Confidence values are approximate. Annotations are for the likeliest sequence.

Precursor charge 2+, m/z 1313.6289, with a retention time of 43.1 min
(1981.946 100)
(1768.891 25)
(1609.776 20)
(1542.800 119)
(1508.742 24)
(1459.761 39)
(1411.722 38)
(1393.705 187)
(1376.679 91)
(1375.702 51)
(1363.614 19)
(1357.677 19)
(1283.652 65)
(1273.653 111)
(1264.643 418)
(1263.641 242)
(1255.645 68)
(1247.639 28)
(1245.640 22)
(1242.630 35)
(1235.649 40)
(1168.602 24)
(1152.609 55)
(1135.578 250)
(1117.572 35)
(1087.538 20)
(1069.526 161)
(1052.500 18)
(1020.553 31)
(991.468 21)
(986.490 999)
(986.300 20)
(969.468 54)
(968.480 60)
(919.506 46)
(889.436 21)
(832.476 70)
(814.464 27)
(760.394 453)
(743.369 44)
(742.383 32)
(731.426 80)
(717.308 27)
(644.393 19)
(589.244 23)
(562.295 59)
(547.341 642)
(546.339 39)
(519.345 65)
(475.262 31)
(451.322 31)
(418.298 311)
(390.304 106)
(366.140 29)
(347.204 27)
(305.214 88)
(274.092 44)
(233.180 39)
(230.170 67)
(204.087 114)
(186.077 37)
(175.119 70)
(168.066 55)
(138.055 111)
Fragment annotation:
175.119,y1 +R
347.204,y3 +AT
475.262,y4 +Q
562.295,y5 +S
760.394,y7 +PT
889.436,y8 +E
986.490,y9 +P
1363.614,y12 +PVT(ph)
418.298,b1 +(tmtpro)-L
547.341,b2 +E
644.393,b3 +P
731.426,b4 +S
832.476,b5 +T
919.506,b6 +S
1020.553,b7 +T
1135.578,b8 +D
1263.641,b9 +Q
1459.761,b11 +PV
742.383,y7-H2O
743.369,y7-NH3
968.480,y9-H2O
969.468,y9-NH3
1069.526,y10-H3PO4
1168.602,y11-H3PO4
1393.705,y13-H3PO4
1508.742,y14-H3PO4
1609.776,y15-H3PO4
1981.946,y19-H3PO4
991.468,y19-H3PO4++
814.464,b5-H2O
1117.572,b8-H2O
1542.800,b12-H3PO4
1768.891,b14-H3PO4
390.304,a1
519.345,a2
1235.649,a9
1264.643,precursor-H3PO4++
589.244,int PSTSTD
305.214,cleaved tag
Interpretation: (tmtpro)-LEPSTSTDQPVT(ph)PEPTSQATR
Chance of being right: 99%
Mass error: -2.4 ppm
Protein: Mediator of DNA damage checkpoint protein 1 (MDC1, Q14676)
Position in protein: 1414-1434
Species: Homo sapiens
Precursor neutral mass: 2625.243 Da
Stretches of unproven order: P10-V11, P15-T16, A19-T20

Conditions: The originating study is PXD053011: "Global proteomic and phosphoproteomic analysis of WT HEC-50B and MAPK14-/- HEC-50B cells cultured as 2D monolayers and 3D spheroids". The material is from Homo sapiens. Sample conditions: strain: HEC-50B; material: cells; time: 12 days culture; extract: phosphopeptides (Fe-NTA enrichment); mixed conditions: wild type and MAPK14 knockout, 2D monolayer and 3D spheroid; fraction: 4. Proteolytic enzyme: trypsin. Recorded with HCD fragmentation (instrument: Orbitrap Exploris 480).